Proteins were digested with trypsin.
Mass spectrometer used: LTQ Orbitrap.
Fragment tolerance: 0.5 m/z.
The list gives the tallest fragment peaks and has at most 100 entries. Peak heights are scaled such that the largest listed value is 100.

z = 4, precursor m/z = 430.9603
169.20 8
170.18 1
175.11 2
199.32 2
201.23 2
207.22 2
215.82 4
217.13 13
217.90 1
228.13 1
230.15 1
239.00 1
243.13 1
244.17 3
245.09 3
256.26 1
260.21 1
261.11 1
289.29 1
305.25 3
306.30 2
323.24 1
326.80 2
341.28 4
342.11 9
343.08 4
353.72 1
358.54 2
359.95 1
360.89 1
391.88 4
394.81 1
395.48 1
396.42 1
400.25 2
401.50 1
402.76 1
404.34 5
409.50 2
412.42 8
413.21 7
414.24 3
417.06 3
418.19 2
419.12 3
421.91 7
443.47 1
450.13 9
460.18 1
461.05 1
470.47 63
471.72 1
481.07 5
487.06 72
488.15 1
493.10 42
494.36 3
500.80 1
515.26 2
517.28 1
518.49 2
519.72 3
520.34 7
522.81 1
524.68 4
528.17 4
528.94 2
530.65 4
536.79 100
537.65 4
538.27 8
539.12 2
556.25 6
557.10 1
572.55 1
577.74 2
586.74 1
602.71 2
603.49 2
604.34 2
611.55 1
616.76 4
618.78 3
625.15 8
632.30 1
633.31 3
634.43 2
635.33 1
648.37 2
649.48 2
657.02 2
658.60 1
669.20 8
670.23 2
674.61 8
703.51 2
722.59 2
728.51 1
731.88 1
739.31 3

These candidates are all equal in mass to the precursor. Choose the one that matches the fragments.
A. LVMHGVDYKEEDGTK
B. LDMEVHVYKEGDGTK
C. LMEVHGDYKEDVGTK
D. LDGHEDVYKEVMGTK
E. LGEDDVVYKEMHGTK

Answer: C

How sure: strong
Peak labels: y3+ at 305.25, y4+ at 404.34, y8++ at 470.47, y10++ at 556.25, y11++ at 625.15, y12++ at 674.61, y12+++ at 450.13, y13+++ at 493.10, y14+++ at 536.79, b7++ at 391.88, y13-H2O+++ at 487.06, a2+ at 217.13